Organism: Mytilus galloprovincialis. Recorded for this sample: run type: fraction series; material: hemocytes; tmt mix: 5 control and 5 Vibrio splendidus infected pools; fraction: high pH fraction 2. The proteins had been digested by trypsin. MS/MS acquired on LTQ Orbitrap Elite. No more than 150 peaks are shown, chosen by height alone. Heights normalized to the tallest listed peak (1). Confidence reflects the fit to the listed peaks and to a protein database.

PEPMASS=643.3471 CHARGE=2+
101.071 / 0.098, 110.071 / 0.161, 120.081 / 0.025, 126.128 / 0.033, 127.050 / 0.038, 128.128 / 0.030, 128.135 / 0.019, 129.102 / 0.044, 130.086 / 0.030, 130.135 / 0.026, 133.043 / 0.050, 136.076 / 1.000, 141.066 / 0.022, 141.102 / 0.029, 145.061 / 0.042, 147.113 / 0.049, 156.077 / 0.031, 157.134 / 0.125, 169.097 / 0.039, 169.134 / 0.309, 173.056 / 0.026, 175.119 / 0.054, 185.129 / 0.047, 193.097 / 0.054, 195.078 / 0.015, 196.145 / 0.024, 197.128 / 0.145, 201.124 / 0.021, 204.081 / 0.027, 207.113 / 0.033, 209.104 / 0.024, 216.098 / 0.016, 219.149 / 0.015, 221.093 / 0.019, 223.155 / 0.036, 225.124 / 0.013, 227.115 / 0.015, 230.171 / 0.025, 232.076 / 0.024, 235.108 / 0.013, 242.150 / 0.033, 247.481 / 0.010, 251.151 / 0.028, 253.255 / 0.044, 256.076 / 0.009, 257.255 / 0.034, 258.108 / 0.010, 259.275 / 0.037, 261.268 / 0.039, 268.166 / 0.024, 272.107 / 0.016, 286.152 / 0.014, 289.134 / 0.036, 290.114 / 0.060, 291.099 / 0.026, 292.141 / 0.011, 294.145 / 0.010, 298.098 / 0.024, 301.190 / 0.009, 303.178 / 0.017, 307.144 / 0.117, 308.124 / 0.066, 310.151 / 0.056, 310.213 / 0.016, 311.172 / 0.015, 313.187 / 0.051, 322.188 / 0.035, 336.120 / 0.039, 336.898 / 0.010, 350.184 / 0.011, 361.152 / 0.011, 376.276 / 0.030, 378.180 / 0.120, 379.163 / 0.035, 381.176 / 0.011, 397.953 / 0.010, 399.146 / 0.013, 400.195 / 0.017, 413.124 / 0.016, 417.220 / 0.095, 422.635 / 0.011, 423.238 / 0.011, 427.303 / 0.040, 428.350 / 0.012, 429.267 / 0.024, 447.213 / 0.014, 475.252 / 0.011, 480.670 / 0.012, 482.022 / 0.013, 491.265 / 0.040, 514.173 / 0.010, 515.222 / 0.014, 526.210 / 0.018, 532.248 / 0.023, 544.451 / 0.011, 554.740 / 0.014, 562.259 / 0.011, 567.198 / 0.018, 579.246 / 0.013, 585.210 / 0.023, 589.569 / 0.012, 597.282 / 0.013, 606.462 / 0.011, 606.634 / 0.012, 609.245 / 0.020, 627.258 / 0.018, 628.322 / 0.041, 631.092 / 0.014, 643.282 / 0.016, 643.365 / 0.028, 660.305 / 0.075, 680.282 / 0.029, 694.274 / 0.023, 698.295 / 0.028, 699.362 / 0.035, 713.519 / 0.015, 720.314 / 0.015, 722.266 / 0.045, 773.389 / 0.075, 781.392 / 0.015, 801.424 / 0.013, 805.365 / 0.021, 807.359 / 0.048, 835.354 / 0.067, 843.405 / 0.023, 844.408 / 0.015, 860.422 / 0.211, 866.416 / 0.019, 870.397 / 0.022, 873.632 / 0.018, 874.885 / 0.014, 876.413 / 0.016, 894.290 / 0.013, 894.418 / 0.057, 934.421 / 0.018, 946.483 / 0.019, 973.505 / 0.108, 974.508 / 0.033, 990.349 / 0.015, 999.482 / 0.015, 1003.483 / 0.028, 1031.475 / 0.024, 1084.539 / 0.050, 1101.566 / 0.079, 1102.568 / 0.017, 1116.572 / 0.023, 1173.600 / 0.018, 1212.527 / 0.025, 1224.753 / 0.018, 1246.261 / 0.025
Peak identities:
y1	175.119
y2	303.178
y3	417.220
y4	532.248
y5	660.305
y6	773.389
y7	860.422
y8	973.505
y9	1101.566
b2	185.129
b3	313.187
y2-NH3	286.152
y3-NH3	400.195
y4-NH3	515.222
y9-NH3	1084.539
a2	157.134
Q immonium	101.071
y8 iso1	974.508
y9 iso1	1102.568
Match: AIQLSLQDNQR
Confidence: 0.99
Molecular formula: C53H92N18O19 | Monoisotopic mass: 1284.6786 Da | Precursor mass error: +0.8 ppm | Backbone bonds with an ion: 9 of 10 | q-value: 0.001 | Protein match: Signal transducing adaptor molecule (MGAL_10B079229, A0A8B6E4U7)